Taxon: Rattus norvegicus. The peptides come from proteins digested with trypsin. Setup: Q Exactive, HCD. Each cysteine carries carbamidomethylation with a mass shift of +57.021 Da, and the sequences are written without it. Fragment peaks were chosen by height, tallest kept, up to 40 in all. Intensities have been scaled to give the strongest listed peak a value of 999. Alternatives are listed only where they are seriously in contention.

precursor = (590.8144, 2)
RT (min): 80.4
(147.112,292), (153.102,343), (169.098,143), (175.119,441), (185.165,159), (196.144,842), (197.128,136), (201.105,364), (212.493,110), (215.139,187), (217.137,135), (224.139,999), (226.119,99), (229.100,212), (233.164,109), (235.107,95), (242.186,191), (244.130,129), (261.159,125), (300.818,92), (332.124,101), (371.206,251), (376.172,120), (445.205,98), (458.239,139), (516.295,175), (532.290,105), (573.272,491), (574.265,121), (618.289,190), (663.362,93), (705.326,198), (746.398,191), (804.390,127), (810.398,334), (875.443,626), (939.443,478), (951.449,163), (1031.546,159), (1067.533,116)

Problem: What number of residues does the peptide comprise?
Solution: The peptide is 9 residues long.

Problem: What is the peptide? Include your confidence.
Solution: LKEM(+15.99)FPLMR [98%]

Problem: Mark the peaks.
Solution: 175.12 -> y1, 242.19 -> b2, 516.30 -> y4, 663.36 -> y5, 746.40 -> y6-64, 810.40 -> y6, 875.44 -> y7-64, 939.44 -> y7, 1067.53 -> y8

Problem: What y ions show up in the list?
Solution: y1, y4, y5, y6, y7 and y8.

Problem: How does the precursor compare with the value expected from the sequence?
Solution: The computed m/z is 590.8145; the error is therefore -0.1 ppm.

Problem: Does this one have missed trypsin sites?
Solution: The sequence shows 1: after K2.

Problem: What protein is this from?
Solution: Cytochrome P450 3A18 (Cyp3a18, Q64581), residues 142 to 150.